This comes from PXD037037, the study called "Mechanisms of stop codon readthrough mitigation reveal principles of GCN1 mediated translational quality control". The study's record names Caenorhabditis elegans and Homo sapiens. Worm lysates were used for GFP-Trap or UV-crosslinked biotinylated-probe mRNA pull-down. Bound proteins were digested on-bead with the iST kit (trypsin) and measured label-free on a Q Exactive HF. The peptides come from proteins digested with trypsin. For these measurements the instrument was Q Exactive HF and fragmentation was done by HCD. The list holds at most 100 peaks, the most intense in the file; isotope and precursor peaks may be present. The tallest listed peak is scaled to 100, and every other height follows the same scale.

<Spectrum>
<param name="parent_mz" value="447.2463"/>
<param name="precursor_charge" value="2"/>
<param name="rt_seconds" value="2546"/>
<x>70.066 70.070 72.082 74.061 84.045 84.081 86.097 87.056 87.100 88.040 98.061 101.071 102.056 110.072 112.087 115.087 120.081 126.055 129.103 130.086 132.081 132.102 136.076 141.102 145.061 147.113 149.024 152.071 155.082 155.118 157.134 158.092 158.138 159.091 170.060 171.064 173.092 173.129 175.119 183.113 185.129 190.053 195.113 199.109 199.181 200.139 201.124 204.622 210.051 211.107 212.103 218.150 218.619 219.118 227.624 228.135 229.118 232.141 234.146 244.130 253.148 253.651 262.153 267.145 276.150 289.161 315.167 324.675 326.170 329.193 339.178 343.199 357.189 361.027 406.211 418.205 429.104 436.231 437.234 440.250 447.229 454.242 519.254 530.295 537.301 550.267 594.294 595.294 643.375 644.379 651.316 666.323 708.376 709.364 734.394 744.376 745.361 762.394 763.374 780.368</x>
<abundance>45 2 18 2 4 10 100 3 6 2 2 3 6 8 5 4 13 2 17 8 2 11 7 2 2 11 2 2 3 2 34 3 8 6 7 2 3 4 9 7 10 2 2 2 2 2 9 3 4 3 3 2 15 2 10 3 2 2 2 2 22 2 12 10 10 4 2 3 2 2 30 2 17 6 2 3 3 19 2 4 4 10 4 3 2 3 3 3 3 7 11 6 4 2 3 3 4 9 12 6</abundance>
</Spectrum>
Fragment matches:
y1 132.102
y3 343.199
y4 440.250
y5 537.301
b3 357.189
b4 454.242
b4++ 227.624
b5++ 276.150
b6++ 324.675
b7 762.394
y2-H2O 228.135
y2-NH3 229.118
y3-NH3 326.170
b3-H2O 339.178
b4-H2O 436.231
b4-H2O++ 218.619
b5-H2O++ 267.145
b7-H2O 744.376
b7-NH3 745.361
a1 102.056
a2 173.092
a3 329.193
a7 734.394
int. PP 195.113
int. PN 212.103
int. PPPN 406.211
imm(P) 70.066
imm(E-H2O) 84.045
imm(L/I) 86.097
imm(N) 87.056
imm(R-NH3) 112.087
imm(L/I) 13C 87.100
b4-H2O++ 13C 219.118
b4-H2O 13C 437.234
Ranked matches:
#1 EARPPPNL: 0.98
PTMs: none
Formula: C39H64N12O12
Calculated mass: 892.4767 Da
Error: +1.5 ppm
Intensity explained: 49%
Bond coverage: 5 of 7
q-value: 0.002
Source protein: Carboxylesterase type B domain-containing protein (cest-25, Q9BL43)
Residues: 543-550
Species: Caenorhabditis elegans
Precursor neutral mass: 892.478 Da